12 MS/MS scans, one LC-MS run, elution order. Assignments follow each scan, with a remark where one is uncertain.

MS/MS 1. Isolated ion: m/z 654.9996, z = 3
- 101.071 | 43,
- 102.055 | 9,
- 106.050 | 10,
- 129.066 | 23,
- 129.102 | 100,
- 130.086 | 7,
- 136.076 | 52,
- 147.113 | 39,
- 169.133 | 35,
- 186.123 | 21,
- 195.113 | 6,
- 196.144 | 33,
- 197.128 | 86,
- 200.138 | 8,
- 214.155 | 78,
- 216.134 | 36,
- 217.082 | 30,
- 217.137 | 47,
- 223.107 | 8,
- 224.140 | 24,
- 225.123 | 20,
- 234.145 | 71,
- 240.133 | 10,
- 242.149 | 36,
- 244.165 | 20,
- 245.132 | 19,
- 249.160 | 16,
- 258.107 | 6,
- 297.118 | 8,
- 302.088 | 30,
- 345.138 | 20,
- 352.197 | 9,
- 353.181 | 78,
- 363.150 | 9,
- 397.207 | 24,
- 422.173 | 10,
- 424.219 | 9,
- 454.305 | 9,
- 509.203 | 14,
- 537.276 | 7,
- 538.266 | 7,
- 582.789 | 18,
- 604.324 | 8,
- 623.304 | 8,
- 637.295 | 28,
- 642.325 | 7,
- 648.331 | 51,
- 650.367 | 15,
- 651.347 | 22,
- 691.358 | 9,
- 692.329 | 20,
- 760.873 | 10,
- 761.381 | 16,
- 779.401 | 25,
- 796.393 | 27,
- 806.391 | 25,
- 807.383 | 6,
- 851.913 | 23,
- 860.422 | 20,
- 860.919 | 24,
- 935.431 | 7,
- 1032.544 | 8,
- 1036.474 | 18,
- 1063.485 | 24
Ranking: {"QIQANLEKTEDSKLQES picked at isotope +2": "99%"}
Order not shown by the fragments: Q1-I2, N5-E7, K13-L14, Q15-E16
Peak labels: 101.07 a1 | 102.06 E immonium | 106.05 y1 | 214.16 a2 | 216.13 SK internal | 217.08 y2-H2O | 224.14 b2-H2O | 225.12 b2-NH3 | 242.15 b2 | 258.11 QE internal | 345.14 y3-H2O | 352.20 b3-H2O | 353.18 b3-NH3 | 363.15 y3 | 424.22 b4-NH3 | 537.28 b5-H2O | 538.27 b5-NH3 | 582.79 y10^2 | 604.32 y5 | 648.33 parent-H2O^3 | 650.37 b6-H2O | 651.35 b6-NH3 | 691.36 y6 | 760.87 y13^2 | 779.40 b7-H2O | 796.39 y14^2 | 806.39 y7 | 851.91 y15-NH3^2 | 860.42 y15^2 | 860.92 y15^2 M+1 | 935.43 y8 | 1036.47 y9

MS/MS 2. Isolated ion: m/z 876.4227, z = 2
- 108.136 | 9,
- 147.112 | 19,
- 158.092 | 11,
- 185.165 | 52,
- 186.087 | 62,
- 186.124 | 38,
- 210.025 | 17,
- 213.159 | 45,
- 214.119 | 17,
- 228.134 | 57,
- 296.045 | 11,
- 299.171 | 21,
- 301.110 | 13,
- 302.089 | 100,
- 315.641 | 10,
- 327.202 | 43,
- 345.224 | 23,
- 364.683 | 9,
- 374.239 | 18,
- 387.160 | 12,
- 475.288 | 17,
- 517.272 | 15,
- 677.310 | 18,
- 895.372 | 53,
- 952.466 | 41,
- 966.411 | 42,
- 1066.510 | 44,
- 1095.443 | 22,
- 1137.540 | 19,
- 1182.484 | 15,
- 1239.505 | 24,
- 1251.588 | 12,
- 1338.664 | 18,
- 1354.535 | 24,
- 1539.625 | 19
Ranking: {"INANSNANSNEFTNIK picked at isotope +1": "98%"}
Order not shown by the fragments: I1-N2, N4-S5, S9-F12, N14-I15
Peak labels: 147.11 y1 | 228.13 b2 | 299.17 b3 | 374.24 y3 | 387.16 NANS internal | 475.29 y4 | 952.47 y8 | 1066.51 y9 | 1137.54 y10 | 1251.59 y11

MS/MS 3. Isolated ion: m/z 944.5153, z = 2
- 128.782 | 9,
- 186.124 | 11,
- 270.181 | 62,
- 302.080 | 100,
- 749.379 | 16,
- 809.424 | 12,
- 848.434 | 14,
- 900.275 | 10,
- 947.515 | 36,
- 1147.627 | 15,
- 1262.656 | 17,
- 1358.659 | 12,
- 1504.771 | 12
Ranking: {"GLVLNQDTVVVSDSANKK picked at isotope +1": "90%"}
Order not shown by the fragments: G1-V3, N5-Q6, T8-V9, S12-K18
Peak labels: 270.18 b3 | 749.38 y7 | 809.42 y15^2 | 947.52 y9 | 1147.63 y11 | 1262.66 y12 | 1504.77 y14

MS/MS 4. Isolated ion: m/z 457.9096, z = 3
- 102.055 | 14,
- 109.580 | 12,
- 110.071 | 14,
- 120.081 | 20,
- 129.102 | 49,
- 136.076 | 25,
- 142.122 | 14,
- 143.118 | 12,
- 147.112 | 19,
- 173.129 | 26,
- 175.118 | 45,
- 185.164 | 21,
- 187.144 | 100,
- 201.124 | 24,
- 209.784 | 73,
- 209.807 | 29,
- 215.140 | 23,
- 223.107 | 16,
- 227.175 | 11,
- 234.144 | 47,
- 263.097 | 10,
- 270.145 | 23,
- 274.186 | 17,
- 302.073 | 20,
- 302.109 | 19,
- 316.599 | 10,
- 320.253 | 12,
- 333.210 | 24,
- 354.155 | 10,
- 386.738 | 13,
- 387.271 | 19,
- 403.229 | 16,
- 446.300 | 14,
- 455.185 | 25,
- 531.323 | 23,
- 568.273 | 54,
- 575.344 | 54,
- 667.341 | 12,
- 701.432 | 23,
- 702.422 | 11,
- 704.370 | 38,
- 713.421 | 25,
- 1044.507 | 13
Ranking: {"TSHELVEELVSK picked at isotope +1": "99%"}
Order not shown by the fragments: T1-E4
Peak labels: 102.06 E immonium | 110.07 H immonium | 129.10 y1-H2O | 147.11 y1 | 215.14 y4-NH3^2 | 234.14 y2 | 333.21 y3 | 446.30 y4 | 455.19 b4 | 568.27 b5 | 575.34 y5 | 667.34 b6 | 704.37 y6

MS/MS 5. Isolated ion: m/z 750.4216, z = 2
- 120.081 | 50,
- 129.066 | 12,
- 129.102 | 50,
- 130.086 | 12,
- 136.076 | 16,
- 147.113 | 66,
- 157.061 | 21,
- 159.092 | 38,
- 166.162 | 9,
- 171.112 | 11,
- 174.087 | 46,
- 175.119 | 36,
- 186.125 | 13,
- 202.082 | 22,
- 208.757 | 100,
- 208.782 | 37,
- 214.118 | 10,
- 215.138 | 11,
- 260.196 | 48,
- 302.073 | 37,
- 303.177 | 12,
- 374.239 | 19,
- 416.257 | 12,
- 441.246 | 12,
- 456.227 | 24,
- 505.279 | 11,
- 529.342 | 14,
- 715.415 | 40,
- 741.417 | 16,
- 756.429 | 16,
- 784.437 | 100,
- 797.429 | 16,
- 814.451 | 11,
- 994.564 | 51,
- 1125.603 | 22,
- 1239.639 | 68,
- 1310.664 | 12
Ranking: {"RLQGETVPLMNIK picked at isotope +1": "99%"}
Order not shown by the fragments: R1-V7
Peak labels: 129.10 y1-H2O | 130.09 y1-NH3 | 147.11 y1 | 260.20 y2 | 374.24 y3 | 441.25 b8^2 | 456.23 PLMN internal | 505.28 y4 | 715.42 y6 | 756.43 a7 | 784.44 b7 | 994.56 b9 | 1125.60 b10 | 1239.64 b11

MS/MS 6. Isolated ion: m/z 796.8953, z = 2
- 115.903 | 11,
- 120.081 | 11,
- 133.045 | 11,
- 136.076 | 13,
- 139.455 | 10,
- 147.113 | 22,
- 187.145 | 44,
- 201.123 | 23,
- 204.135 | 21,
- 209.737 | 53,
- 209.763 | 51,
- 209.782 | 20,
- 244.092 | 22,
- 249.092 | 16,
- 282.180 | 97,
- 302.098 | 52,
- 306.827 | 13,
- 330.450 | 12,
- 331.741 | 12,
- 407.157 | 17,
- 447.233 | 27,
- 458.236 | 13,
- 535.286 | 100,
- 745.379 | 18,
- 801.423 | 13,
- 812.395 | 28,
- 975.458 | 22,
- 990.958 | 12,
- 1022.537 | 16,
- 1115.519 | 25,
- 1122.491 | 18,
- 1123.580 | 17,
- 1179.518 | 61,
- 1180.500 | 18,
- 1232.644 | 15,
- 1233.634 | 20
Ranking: {"VTVLGM(ox)YGGYPYAGK picked at isotope +1": "99%"}
Order not shown by the fragments: V1-T2, V3-L4, G8-Y10, P11-A13
Peak labels: 136.08 Y immonium | 147.11 y1 | 201.12 b2 | 204.14 y2 | 282.18 b3-H2O | 535.29 y5 | 812.40 y8 | 975.46 y9 | 1115.52 y11-CH4SO | 1122.49 y10 | 1179.52 y11

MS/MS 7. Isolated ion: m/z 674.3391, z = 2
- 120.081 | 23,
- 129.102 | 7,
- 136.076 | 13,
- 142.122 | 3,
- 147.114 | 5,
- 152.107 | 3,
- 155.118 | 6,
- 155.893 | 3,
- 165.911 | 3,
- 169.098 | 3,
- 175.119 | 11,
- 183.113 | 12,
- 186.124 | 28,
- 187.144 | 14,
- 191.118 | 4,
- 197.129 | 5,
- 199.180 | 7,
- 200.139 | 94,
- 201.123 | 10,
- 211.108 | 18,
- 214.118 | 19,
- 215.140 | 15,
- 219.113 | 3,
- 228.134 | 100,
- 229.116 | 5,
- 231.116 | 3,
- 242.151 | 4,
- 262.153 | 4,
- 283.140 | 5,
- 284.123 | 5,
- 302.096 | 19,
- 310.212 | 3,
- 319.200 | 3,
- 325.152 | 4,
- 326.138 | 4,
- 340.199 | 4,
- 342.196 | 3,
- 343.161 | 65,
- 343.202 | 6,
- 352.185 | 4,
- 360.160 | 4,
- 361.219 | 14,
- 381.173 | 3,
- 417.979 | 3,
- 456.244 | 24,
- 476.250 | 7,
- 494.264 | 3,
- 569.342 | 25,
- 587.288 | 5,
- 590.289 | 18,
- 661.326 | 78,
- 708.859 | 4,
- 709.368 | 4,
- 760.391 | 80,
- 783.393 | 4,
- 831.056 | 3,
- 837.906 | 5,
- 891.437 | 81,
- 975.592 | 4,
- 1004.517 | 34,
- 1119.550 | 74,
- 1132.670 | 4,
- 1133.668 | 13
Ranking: {"NLDLMVANDVSR picked at isotope +1": "99%"}
Order not shown by the fragments: N1-L2
Peak labels: 175.12 y1 | 200.14 a2 | 201.12 LD-CO internal | 211.11 b2-NH3 | 228.13 b2 | 229.12 LD internal | 231.12 MV internal | 262.15 y2 | 325.15 b3-H2O | 326.14 b3-NH3 | 343.16 b3 | 360.16 DLM internal | 361.22 y3 | 456.24 b4 | 476.25 y4 | 587.29 b5 | 590.29 y5 | 661.33 y6 | 760.39 y7 | 891.44 y8 | 1004.52 y9 | 1119.55 y10

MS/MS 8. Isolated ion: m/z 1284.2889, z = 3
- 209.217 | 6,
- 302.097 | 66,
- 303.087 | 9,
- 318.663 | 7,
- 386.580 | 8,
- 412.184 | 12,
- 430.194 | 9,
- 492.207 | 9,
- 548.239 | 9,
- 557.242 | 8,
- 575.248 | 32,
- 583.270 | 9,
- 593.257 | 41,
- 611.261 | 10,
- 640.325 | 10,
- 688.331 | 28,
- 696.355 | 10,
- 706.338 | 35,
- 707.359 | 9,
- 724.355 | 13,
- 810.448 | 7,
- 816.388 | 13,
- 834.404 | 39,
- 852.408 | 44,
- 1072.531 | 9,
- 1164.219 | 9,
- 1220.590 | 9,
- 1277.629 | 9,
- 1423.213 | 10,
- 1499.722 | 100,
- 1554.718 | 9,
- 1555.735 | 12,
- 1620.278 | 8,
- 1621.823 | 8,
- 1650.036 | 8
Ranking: {"TTGTSYIQPGYQLGTYSLNYNDKNVSSSGIQTYTK picked at isotope +1": "60%"}
Peak labels: 430.19 b5-H2O | 583.27 a6 | 593.26 b6-H2O | 611.26 b6 | 640.33 y5 | 696.36 a7 | 706.34 b7-H2O | 724.36 b7 | 810.45 y7 | 834.40 b8-H2O | 852.41 b8 | 1220.59 y22^2 | 1499.72 y27^2 | 1554.72 y28-H2O^2 | 1620.28 y29^2

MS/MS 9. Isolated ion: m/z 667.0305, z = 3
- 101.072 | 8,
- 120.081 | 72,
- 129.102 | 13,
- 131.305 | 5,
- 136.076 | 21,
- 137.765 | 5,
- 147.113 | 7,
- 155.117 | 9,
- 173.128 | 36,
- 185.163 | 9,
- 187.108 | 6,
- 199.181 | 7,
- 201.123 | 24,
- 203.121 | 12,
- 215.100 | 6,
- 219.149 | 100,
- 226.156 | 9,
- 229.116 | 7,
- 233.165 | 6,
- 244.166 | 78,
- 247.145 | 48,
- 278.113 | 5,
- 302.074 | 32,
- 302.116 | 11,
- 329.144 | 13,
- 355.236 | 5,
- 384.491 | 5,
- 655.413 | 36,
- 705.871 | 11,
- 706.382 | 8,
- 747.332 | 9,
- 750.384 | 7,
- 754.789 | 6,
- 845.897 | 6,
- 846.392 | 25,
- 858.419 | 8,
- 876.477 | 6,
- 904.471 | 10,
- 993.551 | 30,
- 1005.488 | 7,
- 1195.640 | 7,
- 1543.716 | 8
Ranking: {"VFLDISQTTPGHTLMIPK picked at isotope +1": "90%"}
Order not shown by the fragments: V1-F2, L3-I5, S6-Q7, P10-I16
Peak labels: 101.07 Q immonium | 120.08 F immonium | 129.10 y1-H2O | 147.11 y1 | 173.13 IS-CO internal | 201.12 IS internal | 219.15 a2 | 226.16 y2-H2O | 229.12 LD internal | 244.17 y2 | 247.15 b2 | 705.87 y13^2 | 876.48 y16^2 | 904.47 b8 | 993.55 y9 | 1195.64 y11

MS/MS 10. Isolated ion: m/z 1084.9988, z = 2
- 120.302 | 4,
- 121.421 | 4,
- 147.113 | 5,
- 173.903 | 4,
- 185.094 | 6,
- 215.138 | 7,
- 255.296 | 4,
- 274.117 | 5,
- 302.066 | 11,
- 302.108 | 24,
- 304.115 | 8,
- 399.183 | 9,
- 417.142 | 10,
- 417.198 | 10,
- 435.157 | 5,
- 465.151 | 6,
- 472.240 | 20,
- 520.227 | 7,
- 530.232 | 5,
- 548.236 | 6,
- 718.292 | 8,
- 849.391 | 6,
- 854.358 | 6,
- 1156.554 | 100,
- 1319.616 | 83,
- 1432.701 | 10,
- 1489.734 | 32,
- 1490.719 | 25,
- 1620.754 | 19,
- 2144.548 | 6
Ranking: {"LTDSMMGIYPSYYEVDGVK picked at isotope +1": "90%"}
Order not shown by the fragments: L1-T2, D3-S4, P10-V18
Peak labels: 147.11 y1 | 185.09 PS internal | 215.14 b2 | 304.12 TDS internal | 399.18 b4-H2O | 417.20 b4 | 435.16 TDSM internal | 465.15 DSMM internal | 530.23 b5-H2O | 548.24 b5 | 718.29 b7-H2O | 849.39 b8 | 1156.55 y10 | 1319.62 y11 | 1432.70 y12 | 1489.73 y13 | 1620.75 y14

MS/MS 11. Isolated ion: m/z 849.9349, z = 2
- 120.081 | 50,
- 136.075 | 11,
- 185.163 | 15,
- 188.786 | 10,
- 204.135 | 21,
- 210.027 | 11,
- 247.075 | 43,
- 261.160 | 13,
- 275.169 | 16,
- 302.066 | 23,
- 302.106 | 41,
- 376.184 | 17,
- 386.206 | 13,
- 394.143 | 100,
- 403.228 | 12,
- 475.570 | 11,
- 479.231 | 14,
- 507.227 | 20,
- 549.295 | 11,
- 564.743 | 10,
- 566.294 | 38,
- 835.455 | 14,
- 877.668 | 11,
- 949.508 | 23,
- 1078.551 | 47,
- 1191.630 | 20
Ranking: {"MDFLLENGLVYQAGK picked at isotope +1": "99%"}
Order not shown by the fragments: M1-D2, G8-V10, G14-K15
Peak labels: 120.08 F immonium | 136.08 Y immonium | 204.14 y2 | 247.08 b2 | 261.16 FL internal | 275.17 y3 | 376.18 DFL internal | 386.21 y4-NH3 | 394.14 b3 | 403.23 y4 | 479.23 a4 | 507.23 b4 | 566.29 y5 | 835.46 y8 | 949.51 y9 | 1078.55 y10 | 1191.63 y11

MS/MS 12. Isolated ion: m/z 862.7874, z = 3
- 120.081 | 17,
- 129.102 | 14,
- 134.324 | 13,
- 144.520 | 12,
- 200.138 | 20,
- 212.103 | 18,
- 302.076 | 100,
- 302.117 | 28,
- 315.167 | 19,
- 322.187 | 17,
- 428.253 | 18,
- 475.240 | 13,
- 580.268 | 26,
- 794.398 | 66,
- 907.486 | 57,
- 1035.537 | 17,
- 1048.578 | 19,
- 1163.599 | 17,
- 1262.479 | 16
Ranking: {"VTNLKPFFTPNYQQLTIEEFR picked at isotope +1": "90%"}
Order not shown by the fragments: V1-N3, K5-T9, P10-Y12, T16-I17, F20-R21
Peak labels: 120.08 F immonium | 212.10 PN internal | 315.17 b3 | 322.19 y2 | 428.25 b4 | 580.27 y4 | 794.40 y6 | 907.49 y7 | 1035.54 y8 | 1048.58 b9 | 1163.60 y9

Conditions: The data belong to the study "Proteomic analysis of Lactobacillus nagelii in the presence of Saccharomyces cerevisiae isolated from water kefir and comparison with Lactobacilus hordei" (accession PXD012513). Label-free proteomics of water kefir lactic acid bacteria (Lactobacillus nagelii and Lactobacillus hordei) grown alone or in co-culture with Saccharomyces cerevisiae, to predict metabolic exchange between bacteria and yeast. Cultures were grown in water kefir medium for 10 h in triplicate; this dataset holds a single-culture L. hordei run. Cultures TCA-precipitated, acetone washed, urea lysis with glass-bead disruption, DTT reduction, chloroacetamide alkylation, trypsin digestion, C18 desalting; nanoLC C18 120 min gradient on Q Exactive HF, data-dependent HCD, label-free. Sample details: organism: Liquorilactobacillus hordei; strain: TMW 1.1822; material: whole culture cells; treatment: none (single culture); time: 10 hour; medium: water kefir medium. Proteolytic enzyme: trypsin. Mass spectrometer Q Exactive HF, fragmentation HCD.